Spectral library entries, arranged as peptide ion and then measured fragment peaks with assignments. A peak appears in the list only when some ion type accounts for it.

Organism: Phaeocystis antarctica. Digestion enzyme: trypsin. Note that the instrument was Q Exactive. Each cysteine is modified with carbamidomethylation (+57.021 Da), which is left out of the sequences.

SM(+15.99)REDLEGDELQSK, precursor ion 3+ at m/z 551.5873
635.245 100 [b5]
129.102 70 [y1-H2O]
776.382 67 [y7]
748.325 53 [b6]
234.145 46 [y2]
318.127 40 [b5^2+]
147.113 37 [y1]
475.289 37 [y4]
362.203 29 [y3]
604.329 29 [y5]
345.174 29 [y3-NH3]
302.098 23 [internal EGD]
130.086 22 [y1-NH3]
905.421 22 [y8]
344.193 21 [y3-H2O]
719.358 16 [y6]
586.318 13 [y5-H2O]
284.089 10 [internal EGD-H2O]
887.404 9 [y8-H2O]
520.223 9 [b4]
173.093 8 [y3-NH3^2+]
617.234 7 [b5-H2O]
401.178 7 [internal RED]
329.181 7 [internal LQS]
502.208 6 [b4-H2O]
358.161 6 [internal EDL]
216.134 5 [y2-H2O]
391.175 5 [b3]
ID confidence: almost certain, 99%

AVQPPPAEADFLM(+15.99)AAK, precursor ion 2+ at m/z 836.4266
638.815 100 [y12^2+]
687.341 85 [y13^2+]
129.102 55 [y1-H2O]
120.081 49 [Imm-F]
606.813 46 [y12-CH4SO^2+]
1373.675 41 [y13]
655.343 38 [y13-CH4SO^2+]
143.118 37 [a2]
1179.575 33 [y11]
1276.621 32 [y12]
147.113 29 [y1]
171.113 28 [b2]
1309.677 25 [y13-CH4SO]
1115.566 22 [y11-CH4SO]
299.171 17 [b3]
590.788 17 [y11^2+ M+1]
590.287 16 [y11^2+]
558.289 10 [y11-CH4SO^2+]
130.086 10 [y1-NH3]
1011.473 8 [y9]
218.150 8 [y2]
201.123 7 [y2-NH3]
742.366 6 [y14-H2O^2+]
ID confidence: almost certain, 99%

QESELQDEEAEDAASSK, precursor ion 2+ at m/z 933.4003
1151.464 100 [y11]
258.109 93 [b2]
578.277 83 [y6]
217.082 44 [internal ES]
463.251 44 [y5]
778.357 43 [y8]
321.178 43 [y3]
456.175 40 [b4-H2O]
199.072 35 [internal ES-H2O]
924.385 32 [precursor-H2O^2+]
1392.621 32 [y13]
457.157 31 [b4-NH3]
1262.501 31 [y12-NH3]
328.114 30 [b3-NH3]
240.097 29 [b2-H2O]
392.211 28 [y4]
230.115 26 [a2]
327.131 23 [b3-H2O]
241.082 22 [b2-NH3]
147.113 15 [y1]
ID confidence: almost certain, 99%

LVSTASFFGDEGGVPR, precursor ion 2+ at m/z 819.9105
1167.546 100 [y11]
933.435 95 [y9]
185.165 93 [a2]
213.159 82 [b2]
1426.652 59 [y14]
786.377 56 [y8]
272.172 55 [y2]
614.325 54 [y6]
175.119 50 [y1]
1080.501 48 [y10]
1238.577 35 [y12]
120.081 34 [Imm-F]
485.281 33 [y5]
1339.631 30 [y13]
255.145 12 [y2-NH3]
244.092 11 [internal EGG]
343.161 9 [internal EGGV]
158.092 6 [y1-NH3]
ID confidence: almost certain, 99%

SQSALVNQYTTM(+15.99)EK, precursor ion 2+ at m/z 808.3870
216.098 100 [b2]
1030.449 82 [y8]
356.156 65 [b4-H2O]
1129.518 57 [y9]
285.119 51 [b3-H2O]
966.456 48 [y8-CH4SO]
1065.520 44 [y9-CH4SO]
625.288 43 [y5]
788.353 35 [y6]
1400.679 32 [y12]
524.241 31 [y4]
272.160 31 [internal SAL]
1242.606 31 [y10]
423.192 31 [y3]
303.131 27 [b3]
487.250 25 [b5]
1178.601 25 [y10-CH4SO]
561.291 24 [y5-CH4SO]
199.072 22 [b2-NH3]
469.242 21 [b5-H2O]
374.169 20 [b4]
724.357 19 [y6-CH4SO]
460.241 16 [y4-CH4SO]
147.112 15 [y1]
159.076 14 [internal SA]
899.386 13 [y7-NH3]
243.109 13 [internal NQ]
459.257 13 [a5]
129.102 11 [y1-H2O]
916.411 11 [y7]
359.193 11 [y3-CH4SO]
1313.636 10 [y11]
254.150 10 [internal SAL-H2O]
1112.500 6 [y9-NH3]
198.087 6 [b2-H2O]
286.102 6 [b3-NH3]
130.086 5 [y1-NH3]
258.146 5 [y2-H2O]
406.173 5 [internal NQY]
276.155 5 [y2]
1013.430 5 [y8-NH3]
357.144 5 [b4-NH3]
269.125 4 [internal QSA-H2O]
213.159 4 [internal LV]
507.219 4 [y4-NH3]
287.135 4 [internal QSA]
136.076 4 [Imm-Y]
470.227 3 [b5-NH3]
568.312 3 [b6-H2O]
185.164 3 [internal LV-CO]
ID confidence: almost certain, 99%

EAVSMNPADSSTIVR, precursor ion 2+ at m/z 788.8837
945.500 100 [y9]
1059.540 42 [y10]
201.087 29 [b2]
175.119 25 [y1]
662.383 23 [y6]
1277.626 21 [y12]
369.178 16 [b4-H2O]
557.333 14 [y5-H2O]
1190.585 14 [y11]
473.256 10 [y9^2+]
173.092 10 [a2]
1376.663 9 [y13]
777.411 8 [y7]
848.454 8 [y8]
284.125 8 [internal PAD]
282.145 4 [b3-H2O]
300.154 4 [b3]
500.218 3 [b5-H2O]
575.354 3 [y5]
183.076 3 [b2-H2O]
ID confidence: almost certain, 99%